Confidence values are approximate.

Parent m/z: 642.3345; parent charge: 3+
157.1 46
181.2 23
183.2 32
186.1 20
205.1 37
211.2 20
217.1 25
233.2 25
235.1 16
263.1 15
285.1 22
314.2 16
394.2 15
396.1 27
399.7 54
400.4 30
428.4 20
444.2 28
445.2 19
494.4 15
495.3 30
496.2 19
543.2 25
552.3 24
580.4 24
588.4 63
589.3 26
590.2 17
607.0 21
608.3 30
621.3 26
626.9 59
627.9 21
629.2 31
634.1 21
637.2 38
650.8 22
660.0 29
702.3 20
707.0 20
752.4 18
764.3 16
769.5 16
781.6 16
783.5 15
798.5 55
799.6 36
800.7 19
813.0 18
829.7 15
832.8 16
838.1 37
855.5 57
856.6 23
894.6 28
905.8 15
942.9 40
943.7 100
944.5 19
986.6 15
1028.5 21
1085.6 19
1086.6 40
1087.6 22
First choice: TMYVIPFSMGPIGSPISK [0.99]
Modified residues: none | Elemental formula: C89H141N19O24S2 | Precursor mass error: -1.1 ppm | Intensity explained: 32% | Bond coverage: 9 of 17 | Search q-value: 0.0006 | Source protein: Phosphoenolpyruvate carboxykinase [GTP] (pckG, B8I519) | Species: Ruminiclostridium cellulolyticum | Observed mass: 1923.982 Da
What each peak is: {"y6": 588.4, "y9": 855.5, "y8": 798.5, "y8^2": 399.7, "a2": 205.1, "y8 13C": 799.6, "b5": 608.3, "b4": 495.3, "y4": 444.2, "b3": 396.1, "y6 13C": 589.3, "b2": 233.2, "y2-NH3": 217.1, "y9 13C": 856.6, "y9^2": 428.4, "y10": 986.6}

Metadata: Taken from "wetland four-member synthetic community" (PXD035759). The peptides come from proteins digested with trypsin. The measurements used LTQ Orbitrap Elite as the mass spectrometer and HCD for fragmentation. Fragment m/z values are accurate only to about 0.5.